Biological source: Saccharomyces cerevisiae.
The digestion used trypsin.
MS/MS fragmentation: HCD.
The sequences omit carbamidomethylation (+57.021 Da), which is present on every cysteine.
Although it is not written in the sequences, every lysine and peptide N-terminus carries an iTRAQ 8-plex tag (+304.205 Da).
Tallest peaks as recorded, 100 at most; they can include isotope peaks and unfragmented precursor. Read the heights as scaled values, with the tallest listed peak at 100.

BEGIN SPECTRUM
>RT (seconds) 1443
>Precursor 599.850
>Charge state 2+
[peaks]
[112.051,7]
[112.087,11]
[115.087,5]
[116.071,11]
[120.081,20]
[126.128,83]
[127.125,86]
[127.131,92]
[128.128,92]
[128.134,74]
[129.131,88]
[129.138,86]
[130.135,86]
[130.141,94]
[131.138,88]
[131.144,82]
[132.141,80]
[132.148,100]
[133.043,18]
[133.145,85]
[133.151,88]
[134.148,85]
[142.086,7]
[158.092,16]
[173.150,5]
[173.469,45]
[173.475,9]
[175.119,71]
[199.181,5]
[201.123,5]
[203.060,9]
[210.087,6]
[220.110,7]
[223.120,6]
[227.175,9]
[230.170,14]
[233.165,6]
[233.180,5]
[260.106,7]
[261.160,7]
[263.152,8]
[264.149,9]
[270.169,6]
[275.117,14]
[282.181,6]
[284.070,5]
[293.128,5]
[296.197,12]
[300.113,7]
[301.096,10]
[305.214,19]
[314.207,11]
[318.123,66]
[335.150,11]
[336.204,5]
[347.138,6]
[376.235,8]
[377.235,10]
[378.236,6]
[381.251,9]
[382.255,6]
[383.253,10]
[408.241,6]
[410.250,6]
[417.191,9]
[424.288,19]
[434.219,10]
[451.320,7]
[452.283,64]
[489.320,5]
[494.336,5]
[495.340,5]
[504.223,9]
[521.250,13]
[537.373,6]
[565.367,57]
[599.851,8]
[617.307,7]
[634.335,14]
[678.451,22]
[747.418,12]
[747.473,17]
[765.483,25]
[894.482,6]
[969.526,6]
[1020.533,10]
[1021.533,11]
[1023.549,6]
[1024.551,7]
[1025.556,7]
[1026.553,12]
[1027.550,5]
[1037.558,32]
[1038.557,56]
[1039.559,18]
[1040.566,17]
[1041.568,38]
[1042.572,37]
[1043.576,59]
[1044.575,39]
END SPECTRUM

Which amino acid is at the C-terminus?
Arginine, R.

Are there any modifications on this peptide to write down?
Nope.

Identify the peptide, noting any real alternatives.
FLLSVCR (99%)

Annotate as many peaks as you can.
175.119 = y1; 318.123 = y2-NH3; 452.283 = b1; 565.367 = b2; 765.483 = b4; 678.451 = b3; 424.288 = a1; 305.214 = cleaved tag; 133.043 = immonium C(cam); 747.473 = b4-H2O; 158.092 = y1-NH3; 634.335 = y5; 521.250 = y4; 747.418 = y6; 296.197 = int. LLS-H2O; 314.207 = int. LLS; 112.087 = immonium R-NH3; 335.150 = y2; 434.219 = y3; 417.191 = y3-NH3; 504.223 = y4-NH3; 599.851 = p²⁺; 617.307 = y5-NH3; 537.373 = a2; 347.138 = int. SVC